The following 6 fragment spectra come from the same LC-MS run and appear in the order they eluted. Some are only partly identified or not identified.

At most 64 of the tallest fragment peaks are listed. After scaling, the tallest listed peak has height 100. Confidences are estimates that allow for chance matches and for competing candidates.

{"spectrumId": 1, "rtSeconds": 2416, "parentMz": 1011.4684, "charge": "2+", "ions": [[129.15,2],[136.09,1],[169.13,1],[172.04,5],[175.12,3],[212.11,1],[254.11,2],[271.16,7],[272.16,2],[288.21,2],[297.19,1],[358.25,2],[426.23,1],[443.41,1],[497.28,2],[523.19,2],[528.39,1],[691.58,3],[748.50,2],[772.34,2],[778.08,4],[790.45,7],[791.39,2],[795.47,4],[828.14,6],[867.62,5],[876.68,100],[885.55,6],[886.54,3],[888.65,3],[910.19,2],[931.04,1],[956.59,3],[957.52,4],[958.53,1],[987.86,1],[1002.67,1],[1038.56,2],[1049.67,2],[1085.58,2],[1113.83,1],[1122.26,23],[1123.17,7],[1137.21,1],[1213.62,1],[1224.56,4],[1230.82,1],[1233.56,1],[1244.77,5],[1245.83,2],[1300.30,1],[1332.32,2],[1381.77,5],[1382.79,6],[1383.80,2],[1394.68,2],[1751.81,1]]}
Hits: {"NGVPPYGLGEQN[Deamidated]GTNGYQR": "probable", "NGVPPYGLGEQNGTN[Deamidated]GYQR": "unlikely"}
Chemical formula: C86H128N26O31; Theoretical neutral mass: 2020.9239 Da; Residues the ladder does not order: N1-G2, P5-L8, G9-N12, G13-Q18
Explained peaks (top candidate): Y immonium at 136.09 | b2 at 172.04 | y1 at 175.12 | b3-NH3 at 254.11 | b3 at 271.16 | y7 at 795.47 | y15 2+ at 828.14 | y16-H2O 2+ at 867.62 | y16 2+ at 876.68 | a10 at 956.59 | y11 at 1224.56

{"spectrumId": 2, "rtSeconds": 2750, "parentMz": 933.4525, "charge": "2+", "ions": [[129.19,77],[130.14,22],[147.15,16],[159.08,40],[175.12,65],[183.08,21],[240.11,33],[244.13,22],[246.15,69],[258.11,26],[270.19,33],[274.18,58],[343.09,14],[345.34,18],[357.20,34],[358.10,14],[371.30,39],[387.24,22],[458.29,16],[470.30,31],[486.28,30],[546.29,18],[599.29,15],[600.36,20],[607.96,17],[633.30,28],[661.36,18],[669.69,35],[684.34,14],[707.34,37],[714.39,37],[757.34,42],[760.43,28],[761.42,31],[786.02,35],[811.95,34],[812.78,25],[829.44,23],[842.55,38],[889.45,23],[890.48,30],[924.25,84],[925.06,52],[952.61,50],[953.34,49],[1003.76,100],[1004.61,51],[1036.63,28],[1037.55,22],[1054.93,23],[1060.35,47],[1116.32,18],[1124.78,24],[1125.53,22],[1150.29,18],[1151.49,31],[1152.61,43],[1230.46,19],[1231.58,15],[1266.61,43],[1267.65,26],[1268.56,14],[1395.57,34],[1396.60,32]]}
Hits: {"KELVEDDFEVNVSDAR selected as M+1": "confident"}
Chemical formula: C79H125N21O31; Theoretical neutral mass: 1863.8850 Da; Residues the ladder does not order: K1-E2, N11-D14
Explained peaks: y1 at 175.12 | b2-H2O at 240.11 | y2 at 246.15 | b2 at 258.11 | y3-H2O or a3 at 343.09 | b3 at 371.30 | b4 at 470.30 | b5 at 599.29 | y6 at 661.36 | b6 at 714.39 | y7 at 760.43 | b7 at 829.44 | y8 at 889.45 | precursor-H2O 2+ at 924.25 | y9 at 1036.63 | y9 M+1 at 1037.55 | y10 at 1151.49 | y11 at 1266.61 | y11 M+1 at 1267.65 | y12 at 1395.57 | y12 M+1 at 1396.60

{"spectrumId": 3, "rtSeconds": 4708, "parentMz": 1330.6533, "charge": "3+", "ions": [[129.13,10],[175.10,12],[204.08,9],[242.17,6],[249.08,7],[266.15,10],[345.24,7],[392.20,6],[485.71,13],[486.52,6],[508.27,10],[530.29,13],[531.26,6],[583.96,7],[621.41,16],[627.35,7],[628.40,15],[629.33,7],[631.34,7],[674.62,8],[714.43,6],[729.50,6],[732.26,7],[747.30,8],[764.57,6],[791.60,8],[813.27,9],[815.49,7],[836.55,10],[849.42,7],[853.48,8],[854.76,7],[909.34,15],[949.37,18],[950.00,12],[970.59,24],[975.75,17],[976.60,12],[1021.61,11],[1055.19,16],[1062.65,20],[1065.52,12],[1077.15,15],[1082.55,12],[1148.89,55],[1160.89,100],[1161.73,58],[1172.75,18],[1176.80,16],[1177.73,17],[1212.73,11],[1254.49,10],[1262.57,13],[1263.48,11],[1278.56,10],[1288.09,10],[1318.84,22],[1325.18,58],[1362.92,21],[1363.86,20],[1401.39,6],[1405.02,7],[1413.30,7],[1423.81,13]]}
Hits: {"HQELLSQQQNFIVATQSVQSFLDQHSHNLTPEER selected as M+1": "unlikely", "HQELLSQQQNFIVATQSVQSFLDQ[Deamidated]HSHNLTPEER": "unlikely", "HQELLSQQQNFIVATQ[Deamidated]SVQSFLDQHSHNLTPEER": "unlikely", "HQELLSQQQNFIVATQSVQ[Deamidated]SFLDQHSHNLTPEER": "unlikely"}
Explained peaks (top candidate): y1 at 175.10 | b2-NH3 at 249.08 | b2 at 266.15 | b4 at 508.27 | y4 at 530.29 | y4 M+1 at 531.26 | b5 at 621.41 | y5 at 631.34 | y11 2+ at 674.62 | b7 at 836.55 | y18 2+ at 1062.65 | y9-NH3 at 1065.52 | y9 at 1082.55 | y21 2+ at 1212.73 | y22 2+ at 1262.57 | y23 2+ at 1318.84

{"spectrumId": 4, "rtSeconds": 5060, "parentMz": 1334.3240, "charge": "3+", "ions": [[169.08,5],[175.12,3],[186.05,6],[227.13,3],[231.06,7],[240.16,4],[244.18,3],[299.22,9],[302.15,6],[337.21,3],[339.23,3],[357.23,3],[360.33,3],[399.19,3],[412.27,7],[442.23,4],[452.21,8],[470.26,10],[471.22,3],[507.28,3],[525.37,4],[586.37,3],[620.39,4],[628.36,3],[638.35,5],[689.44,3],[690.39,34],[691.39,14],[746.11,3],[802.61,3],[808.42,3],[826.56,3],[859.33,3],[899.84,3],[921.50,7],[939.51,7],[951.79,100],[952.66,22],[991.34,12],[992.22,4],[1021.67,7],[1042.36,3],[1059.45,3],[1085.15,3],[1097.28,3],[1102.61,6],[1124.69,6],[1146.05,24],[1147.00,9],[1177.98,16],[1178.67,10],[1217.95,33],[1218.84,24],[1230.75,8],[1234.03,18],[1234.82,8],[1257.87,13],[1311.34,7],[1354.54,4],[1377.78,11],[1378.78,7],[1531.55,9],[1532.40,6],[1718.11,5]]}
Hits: {"TEAPAPASTIPQESWPGPTTPSPTSRPPWAVDPAFAER selected as M+1": "unlikely"}
Explained peaks: y1 at 175.12 | b2 at 231.06 | b3 at 302.15 | y3-H2O at 357.23 | b4 at 399.19 | a5 at 442.23 | b5-H2O at 452.21 | b5 at 470.26 | b5 M+1 at 471.22 | b7-H2O at 620.39 | b7 at 638.35 | y6 at 690.39 | y6 M+1 at 691.39 | b9-H2O at 808.42 | b9 at 826.56 | b10-H2O at 921.50 | b10 at 939.51 | y18 2+ at 991.34 | b22 2+ at 1102.61 | y33 3+ at 1177.98 | y23 2+ at 1217.95 | y35 3+ at 1234.03 | y28 2+ at 1531.55

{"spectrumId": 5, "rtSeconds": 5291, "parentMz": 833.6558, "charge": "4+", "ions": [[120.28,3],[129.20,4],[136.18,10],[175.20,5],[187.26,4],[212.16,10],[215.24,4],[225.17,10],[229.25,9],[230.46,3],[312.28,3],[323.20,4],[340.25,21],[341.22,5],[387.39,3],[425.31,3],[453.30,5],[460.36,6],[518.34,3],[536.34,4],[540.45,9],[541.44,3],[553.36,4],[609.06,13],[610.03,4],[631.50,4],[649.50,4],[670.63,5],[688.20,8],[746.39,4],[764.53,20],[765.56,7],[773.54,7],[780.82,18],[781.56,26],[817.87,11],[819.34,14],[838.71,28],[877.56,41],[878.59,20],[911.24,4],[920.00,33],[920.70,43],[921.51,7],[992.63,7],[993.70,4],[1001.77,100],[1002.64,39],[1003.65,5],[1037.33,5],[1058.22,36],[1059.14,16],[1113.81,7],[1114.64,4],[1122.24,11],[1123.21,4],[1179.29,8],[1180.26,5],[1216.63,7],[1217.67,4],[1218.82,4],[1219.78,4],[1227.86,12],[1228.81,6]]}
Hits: {"SHPTILDIPNQLYYDGELQACADVVDRER selected as M+1": "possible", "SHPTILDIPNQLYYDGELQ[Deamidated]ACADVVDRER": "unlikely", "SHPTILDIPNQ[Deamidated]LYYDGELQACADVVDRER": "unlikely", "SHPTILDIPN[Deamidated]QLYYDGELQACADVVDRER": "unlikely"}
Explained peaks (top candidate): Y immonium at 136.18 | y1 at 175.20 | b4 2+ at 212.16 | b2 at 225.17 | y6 2+ at 387.39 | y3 at 460.36 | b5-H2O at 518.34 | b5 at 536.34 | b11 2+ at 609.06 | b6 at 649.50 | b7-H2O at 746.39 | b7 at 764.53 | b7 M+1 at 765.56 | y6 at 773.54 | y14 2+ or y20-H2O 3+ at 780.82 | y15 2+ at 838.71 | b8 at 877.56 | b8 M+1 at 878.59 | y16 2+ at 920.00 | y17 2+ at 1001.77 | y18 2+ at 1058.22 | y19 2+ at 1122.24 | y20 2+ at 1179.29 | b11 at 1216.63 | b11 M+1 at 1217.67 | y21 2+ at 1227.86

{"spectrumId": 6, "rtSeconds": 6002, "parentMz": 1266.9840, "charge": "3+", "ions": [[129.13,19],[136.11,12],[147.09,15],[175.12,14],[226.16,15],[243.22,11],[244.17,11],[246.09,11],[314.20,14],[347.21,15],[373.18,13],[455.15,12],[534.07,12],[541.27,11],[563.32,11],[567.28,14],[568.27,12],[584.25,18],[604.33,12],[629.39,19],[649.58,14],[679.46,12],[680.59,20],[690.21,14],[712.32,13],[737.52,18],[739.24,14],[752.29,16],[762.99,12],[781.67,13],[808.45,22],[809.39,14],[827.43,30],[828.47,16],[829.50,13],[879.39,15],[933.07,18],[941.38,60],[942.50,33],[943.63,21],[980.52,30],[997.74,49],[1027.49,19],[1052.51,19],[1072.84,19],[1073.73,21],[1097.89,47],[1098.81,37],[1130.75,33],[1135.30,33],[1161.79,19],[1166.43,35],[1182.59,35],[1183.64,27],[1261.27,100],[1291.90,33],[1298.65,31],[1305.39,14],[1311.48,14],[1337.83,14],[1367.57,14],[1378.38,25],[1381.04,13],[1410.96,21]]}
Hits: {"N[Deamidated]LQRAEDELLDLQDKVIQAEGSDSSTLAEIEVLR": "unlikely", "NLQ[Deamidated]RAEDELLDLQDKVIQAEGSDSSTLAEIEVLR": "unlikely", "NLQRAEDELLDLQDKVIQAEGSDSSTLAEIEVLR selected as M+1": "unlikely", "NLQRAEDELLDLQ[Deamidated]DKVIQAEGSDSSTLAEIEVLR": "unlikely"}
Explained peaks (top candidate): y1 at 175.12 | b5-NH3 at 567.28 | b5 at 584.25 | y5 at 629.39 | b16 2+ at 941.38 | b17 2+ at 997.74 | b9-H2O at 1052.51 | y29 3+ or y20 2+ at 1072.84 | b19 2+ at 1097.89 | y10 or y21 2+ at 1130.75 | precursor-H2O 3+ at 1261.27 | b23 2+ at 1291.90 | b11 at 1298.65

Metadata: Sample organism: Mus musculus. Experimental condition: strain: TX1072 female embryonic stem cell line or derived clone; material: embryonic stem cell nuclear extract; extract: anti-FLAG immunoprecipitation, on-bead digest. The sample was digested using trypsin. Data were collected with HCD fragmentation on Orbitrap Fusion. MS2 resolution: low (0.5 m/z tolerance).